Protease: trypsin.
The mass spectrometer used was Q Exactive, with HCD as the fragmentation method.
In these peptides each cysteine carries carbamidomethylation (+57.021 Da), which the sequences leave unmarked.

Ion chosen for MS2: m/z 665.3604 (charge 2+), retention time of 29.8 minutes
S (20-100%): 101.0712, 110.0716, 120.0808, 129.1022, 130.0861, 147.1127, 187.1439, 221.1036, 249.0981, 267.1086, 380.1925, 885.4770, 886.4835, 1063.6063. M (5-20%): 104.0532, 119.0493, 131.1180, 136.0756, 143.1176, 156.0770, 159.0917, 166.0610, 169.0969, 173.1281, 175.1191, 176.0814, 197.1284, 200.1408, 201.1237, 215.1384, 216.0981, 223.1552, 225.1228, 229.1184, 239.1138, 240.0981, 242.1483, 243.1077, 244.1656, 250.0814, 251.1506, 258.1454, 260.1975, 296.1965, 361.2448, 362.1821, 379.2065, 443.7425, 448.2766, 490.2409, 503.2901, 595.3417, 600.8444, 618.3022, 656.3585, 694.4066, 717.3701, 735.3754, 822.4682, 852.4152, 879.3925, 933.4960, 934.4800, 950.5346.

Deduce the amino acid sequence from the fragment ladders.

The precursor ion (m/z 665.3604, charge 2+) has a neutral mass of 1328.706 Da.

y-ion series, C-terminus onward, starting at 19.018 (water plus a proton):
y1 147.1127: +128.0949 = K
y2 260.1975: +113.0848 = L/I
y3 361.2448: +101.0473 = T
y4 448.2766: +87.0318 = S
y5 595.3417: +147.0651 = F
y6 694.4066: +99.0649 = V
y7 822.4682: +128.0616 = Q
y8 950.5346: +128.0664 = Q
y9 1063.6063: +113.0717 = L/I
Last y ion to MH+: 266.11 = possibly E + H

b-ion ladder, read starting at the N-terminus, from a single proton (1.007):
b2 267.1086: +266.1013 = possibly E + H
b3 380.1925: +113.0839 = L/I
b? 735.3754: +355.1829 = a stretch of undetermined residues

Result: {266.1013}LQQVFSTLK, incomplete where a mass is shown. Mass does not tell L from I, so L stands for either.

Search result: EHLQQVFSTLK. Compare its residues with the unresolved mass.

- EH: calculated 266.102, observed 266.1013
The peptide's calculated mass is 1328.709 Da.

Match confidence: 99%
Peaks accounted for:
- 147.1127: y1
- 260.1975: y2
- 361.2448: y3
- 448.2766: y4
- 595.3417: y5
- 694.4066: y6
- 822.4682: y7
- 950.5346: y8
- 1063.6063: y9
- 600.8444: y10^2
- 267.1086: b2
- 380.1925: b3
- 735.3754: b6
- 129.1022: y1-18
- 130.0861: y1-17
- 933.4960: y8-17
- 249.0981: b2-18
- 362.1821: b3-18
- 490.2409: b4-18
- 618.3022: b5-18
- 717.3701: b6-18
- 239.1138: a2
- 656.3585: prec-18^2
- 187.1439: int TL-28
- 197.1284: int TL-18
- 215.1384: int TL
- 223.1552: int HL-28
- 242.1483: int LQ
- 251.1506: int HL
- 379.2065: int HLQ
- 101.0712: imm. Q
- 110.0716: imm. H
- 120.0808: imm. F